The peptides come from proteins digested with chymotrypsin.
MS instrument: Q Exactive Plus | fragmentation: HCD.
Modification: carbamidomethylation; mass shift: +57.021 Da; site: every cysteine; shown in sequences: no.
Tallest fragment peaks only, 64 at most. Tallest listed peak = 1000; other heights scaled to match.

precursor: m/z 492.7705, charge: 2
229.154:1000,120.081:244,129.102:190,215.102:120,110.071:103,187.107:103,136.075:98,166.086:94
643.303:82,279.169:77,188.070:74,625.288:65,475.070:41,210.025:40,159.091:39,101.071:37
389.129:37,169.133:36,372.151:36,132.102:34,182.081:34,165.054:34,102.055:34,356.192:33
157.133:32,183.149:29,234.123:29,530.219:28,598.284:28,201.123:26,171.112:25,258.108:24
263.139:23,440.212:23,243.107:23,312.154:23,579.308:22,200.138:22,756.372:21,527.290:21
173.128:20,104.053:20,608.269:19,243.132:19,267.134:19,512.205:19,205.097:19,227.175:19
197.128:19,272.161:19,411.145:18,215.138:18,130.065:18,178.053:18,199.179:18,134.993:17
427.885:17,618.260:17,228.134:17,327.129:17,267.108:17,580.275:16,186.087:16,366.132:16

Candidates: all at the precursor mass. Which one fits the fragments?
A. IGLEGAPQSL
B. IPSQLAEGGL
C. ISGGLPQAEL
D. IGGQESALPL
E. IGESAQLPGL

Option D: IGGQESALPL.

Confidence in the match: confident, 99%
Fragment assignments: 101.071: Imm-Q | 102.055: Imm-E | 132.102: y1 | 171.112: b2 | 200.138: a3 | 228.134: b3 | 229.154: y2 | 243.107: internal GGQ | 272.161: internal SAL | 356.192: b4 | 372.151: internal GGQE | 625.288: b7-H2O | 643.303: b7